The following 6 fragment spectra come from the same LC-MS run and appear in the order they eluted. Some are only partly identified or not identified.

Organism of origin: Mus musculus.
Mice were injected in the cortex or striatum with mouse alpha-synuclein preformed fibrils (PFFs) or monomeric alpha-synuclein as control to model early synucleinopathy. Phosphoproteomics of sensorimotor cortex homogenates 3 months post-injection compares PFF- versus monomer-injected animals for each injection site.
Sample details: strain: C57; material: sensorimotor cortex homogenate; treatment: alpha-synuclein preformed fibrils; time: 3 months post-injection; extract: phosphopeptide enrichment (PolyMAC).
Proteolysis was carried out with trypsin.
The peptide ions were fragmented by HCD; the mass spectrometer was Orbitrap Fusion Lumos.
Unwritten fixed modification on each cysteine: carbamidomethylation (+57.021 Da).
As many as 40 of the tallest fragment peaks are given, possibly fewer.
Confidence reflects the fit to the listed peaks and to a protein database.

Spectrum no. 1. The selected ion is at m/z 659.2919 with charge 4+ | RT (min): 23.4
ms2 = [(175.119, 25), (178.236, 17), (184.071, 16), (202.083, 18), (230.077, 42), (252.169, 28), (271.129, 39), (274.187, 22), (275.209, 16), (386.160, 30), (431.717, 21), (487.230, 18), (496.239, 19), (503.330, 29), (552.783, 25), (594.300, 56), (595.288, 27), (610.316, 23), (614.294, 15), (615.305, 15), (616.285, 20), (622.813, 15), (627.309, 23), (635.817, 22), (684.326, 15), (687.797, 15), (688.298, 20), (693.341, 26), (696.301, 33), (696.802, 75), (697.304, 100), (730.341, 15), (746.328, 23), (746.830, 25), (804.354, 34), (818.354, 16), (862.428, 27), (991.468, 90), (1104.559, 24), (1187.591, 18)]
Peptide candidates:
#1 NDGVKESSES(+79.97)TNTTIEDEDTKVR, probability 0.25
#2 NDGVKESS(+79.97)ESTNTTIEDEDTKVR, probability 0.20
#3 NDGVKESSESTNTT(+79.97)IEDEDTKVR, probability 0.15
#4 NDGVKESSEST(+79.97)NTTIEDEDTKVR, probability 0.15
The peaks do not settle the modification site.
Neutral mass: 2633.138 Da
Fragment matches (best match): y1 (175.119), y2 (274.187), y4 (503.330), y4++ (252.169), y7 (862.428), y7++ (431.717), y8 (991.468), y8++ (496.239), y9 (1104.559), y9++ (552.783), b2 (230.077), b7 (730.341), y8-H2O++ (487.230), y10-H2O (1187.591), y10-H2O++ (594.300), a2 (202.083)

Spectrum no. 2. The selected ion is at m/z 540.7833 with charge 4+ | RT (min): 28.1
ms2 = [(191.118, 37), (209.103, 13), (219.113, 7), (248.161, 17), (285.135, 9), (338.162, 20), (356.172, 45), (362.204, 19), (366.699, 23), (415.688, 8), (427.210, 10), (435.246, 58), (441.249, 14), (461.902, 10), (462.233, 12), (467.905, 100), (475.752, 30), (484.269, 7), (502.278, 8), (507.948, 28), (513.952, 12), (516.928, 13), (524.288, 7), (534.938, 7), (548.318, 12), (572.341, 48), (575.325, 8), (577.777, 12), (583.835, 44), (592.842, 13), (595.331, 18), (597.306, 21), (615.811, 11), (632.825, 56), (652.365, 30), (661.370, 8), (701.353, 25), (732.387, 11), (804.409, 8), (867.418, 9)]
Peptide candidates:
#1 AFHAALRNS(+79.97)PINTKNQAVK, probability 0.90
Explained intensity: 21%
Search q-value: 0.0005
Neutral mass: 2159.104 Da
Fragment matches: b2 (219.113), b3 (356.172), b4 (427.210), b8++ (441.249), y10-NH3++ (548.318), b3-H2O (338.162), b9-H3PO4++ (475.752), b10-H3PO4++ (524.288), a2 (191.118)

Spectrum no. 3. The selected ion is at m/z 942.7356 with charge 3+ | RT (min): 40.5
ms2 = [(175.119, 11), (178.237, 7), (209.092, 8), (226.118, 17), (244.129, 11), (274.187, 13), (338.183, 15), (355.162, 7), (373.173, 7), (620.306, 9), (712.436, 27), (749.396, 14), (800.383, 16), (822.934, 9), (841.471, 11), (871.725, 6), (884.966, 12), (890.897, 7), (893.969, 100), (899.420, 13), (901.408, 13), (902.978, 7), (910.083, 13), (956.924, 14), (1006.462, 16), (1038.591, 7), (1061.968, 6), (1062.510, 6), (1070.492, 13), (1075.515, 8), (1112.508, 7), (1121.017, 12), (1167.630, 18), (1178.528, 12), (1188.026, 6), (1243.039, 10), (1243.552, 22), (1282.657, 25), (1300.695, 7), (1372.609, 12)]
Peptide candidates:
#1 DKEDTQVDS(+79.97)EARPMKDETFGEYR, probability 0.99
Explained intensity: 38%
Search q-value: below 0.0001
Neutral mass: 2825.185 Da
Fragment matches: y1 (175.119), y2 (338.183), y7 (901.408), y11 (1372.609), y13++ (800.383), b2 (244.129), b3 (373.173), y15-H3PO4++ (899.420), y16-H3PO4++ (956.924), y17-H3PO4++ (1006.462), y18-H3PO4++ (1070.492), y19-H3PO4++ (1121.017), y20-H3PO4++ (1178.528), y21-H3PO4++ (1243.039), b2-H2O (226.118), b3-H2O (355.162), prec-H3PO4+++ (910.083)

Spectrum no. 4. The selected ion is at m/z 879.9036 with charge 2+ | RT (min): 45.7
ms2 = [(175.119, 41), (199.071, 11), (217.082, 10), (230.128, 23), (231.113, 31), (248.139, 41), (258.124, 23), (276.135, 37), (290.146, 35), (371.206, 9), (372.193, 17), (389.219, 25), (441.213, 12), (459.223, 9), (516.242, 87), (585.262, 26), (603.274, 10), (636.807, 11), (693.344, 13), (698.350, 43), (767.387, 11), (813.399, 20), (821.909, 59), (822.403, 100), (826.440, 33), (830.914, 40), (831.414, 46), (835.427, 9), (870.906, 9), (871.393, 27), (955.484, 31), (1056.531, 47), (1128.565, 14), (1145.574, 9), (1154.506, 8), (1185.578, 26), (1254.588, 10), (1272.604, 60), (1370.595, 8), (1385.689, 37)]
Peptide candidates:
#1 QFLSETEKLS(+79.97)PEDR, probability 0.99
Explained intensity: 72%
Neutral mass: 1757.793 Da
Fragment matches: y1 (175.119), y2 (290.146), y4 (516.242), y9 (1154.506), y11 (1370.595), b2 (276.135), b3 (389.219), y5-H3PO4 (585.262), y6-H3PO4 (698.350), y7-H3PO4 (826.440), y8-H3PO4 (955.484), y9-H3PO4 (1056.531), y10-H3PO4 (1185.578), y11-H3PO4 (1272.604), y11-H3PO4++ (636.807), y12-H3PO4 (1385.689), y12-H3PO4++ (693.344), b2-H2O (258.124), b3-H2O (371.206), b3-NH3 (372.193), b4-NH3 (459.223), b10-H3PO4 (1145.574), a2 (248.139), prec-H3PO4++ (830.914), prec-NH3++ (871.393), int(SE-H2O) (199.071), int(SE) (217.082), prec-H3PO4++ isotope (831.414)

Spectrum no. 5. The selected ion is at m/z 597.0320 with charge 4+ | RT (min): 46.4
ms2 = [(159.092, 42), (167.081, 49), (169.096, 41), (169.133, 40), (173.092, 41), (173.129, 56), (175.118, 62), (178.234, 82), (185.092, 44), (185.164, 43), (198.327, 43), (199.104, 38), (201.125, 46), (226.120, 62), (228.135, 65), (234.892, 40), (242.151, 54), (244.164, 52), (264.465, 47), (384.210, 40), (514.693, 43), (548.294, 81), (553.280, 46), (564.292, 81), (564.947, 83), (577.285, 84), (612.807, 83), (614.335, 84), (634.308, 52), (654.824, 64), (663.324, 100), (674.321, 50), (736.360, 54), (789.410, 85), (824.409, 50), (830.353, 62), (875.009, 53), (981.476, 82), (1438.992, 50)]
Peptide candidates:
#1 QVDTEEAGMVTAATASNVKAS(+79.97)PK, probability 0.60
#2 QVDTEEAGMVTAATAS(+79.97)NVKASPK, probability 0.20
#3 QVDTEEAGMVTAAT(+79.97)ASNVKASPK, probability 0.10
The peaks do not settle the modification site.
Neutral mass: 2384.099 Da
Fragment matches (best match): y2 (244.164), y9 (981.476), y11++ (577.285), y12++ (612.807), y13++ (663.324), b2 (228.135), b8 (830.353), y13-H3PO4++ (614.335)

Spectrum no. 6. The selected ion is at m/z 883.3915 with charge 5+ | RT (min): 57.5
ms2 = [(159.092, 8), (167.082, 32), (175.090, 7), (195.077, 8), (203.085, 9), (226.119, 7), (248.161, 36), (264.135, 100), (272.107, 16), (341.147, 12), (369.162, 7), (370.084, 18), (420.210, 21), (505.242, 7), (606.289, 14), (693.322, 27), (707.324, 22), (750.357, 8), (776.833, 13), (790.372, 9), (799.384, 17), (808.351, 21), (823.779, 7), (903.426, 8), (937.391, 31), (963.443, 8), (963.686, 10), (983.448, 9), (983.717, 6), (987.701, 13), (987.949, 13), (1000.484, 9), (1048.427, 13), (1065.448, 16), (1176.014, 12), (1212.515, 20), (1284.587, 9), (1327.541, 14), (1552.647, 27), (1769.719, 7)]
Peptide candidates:
#1 MAS(+79.97)PPPSGPPSAAHTPFHQSPVEEKSEPQDFQEDSWGDTK, probability 0.85
Explained intensity: 57%
Neutral mass: 4411.921 Da
Fragment matches: y2 (248.161), y4 (420.210), y5 (606.289), y6 (693.322), y7 (808.351), y8 (937.391), y9 (1065.448), y10 (1212.515), y11 (1327.541), y13 (1552.647), y13++ (776.833), y20++ (1176.014), b2 (203.085), b3 (370.084), y9-NH3 (1048.427), b3-H3PO4 (272.107), b4-H3PO4 (369.162), b8-H3PO4 (707.324), a2 (175.090), int(PQ) (226.119), int(PQD) (341.147), immonium W (159.092)